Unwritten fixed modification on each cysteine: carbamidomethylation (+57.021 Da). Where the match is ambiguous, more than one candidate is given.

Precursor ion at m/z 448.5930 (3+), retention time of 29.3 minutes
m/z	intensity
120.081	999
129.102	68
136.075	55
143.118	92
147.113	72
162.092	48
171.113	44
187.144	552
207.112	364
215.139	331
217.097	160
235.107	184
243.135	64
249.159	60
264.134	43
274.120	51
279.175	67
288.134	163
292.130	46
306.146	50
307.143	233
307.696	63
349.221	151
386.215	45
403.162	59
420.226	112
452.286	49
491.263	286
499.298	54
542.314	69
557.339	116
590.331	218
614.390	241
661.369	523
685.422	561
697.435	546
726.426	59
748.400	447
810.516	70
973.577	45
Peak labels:
147.113 → y1
697.435 → y6
349.221 → y6²⁺
810.516 → y7
973.577 → y8
243.135 → b2
129.102 → y1-H2O
542.314 → y9-H2O²⁺
590.331 → b10-H2O²⁺
215.139 → a2
136.075 → imm(Y)
Peptide: LEQYIPSRPLK
Reliability: secure, 99%
Mods: none | Molecular formula: C62H102N16O17 | Error: -2.8 ppm | Explained intensity: 23% | Bond coverage: 5 of 10 | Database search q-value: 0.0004 | Organism: Homo sapiens | Order taken from the database: L1-E2, P6-L10
Further peaks fit a co-eluting peptide: FSAVALCK/2 at m/z 448.24, with b2 235.107, b3 306.146, y2 307.143, y3 420.226, y4 491.263, y6 661.369, y7 748.400

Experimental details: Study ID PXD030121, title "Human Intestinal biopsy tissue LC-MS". Sample from Homo sapiens. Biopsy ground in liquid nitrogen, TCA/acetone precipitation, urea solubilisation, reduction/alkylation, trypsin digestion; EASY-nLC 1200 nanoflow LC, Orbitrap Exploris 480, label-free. Sample details: material: colon biopsy tissue; clinical group: severe ulcerative colitis; treatment: none (no infliximab history). The proteins had been digested by trypsin. Fragmentation was carried out by HCD, with Orbitrap Exploris 480 as the instrument.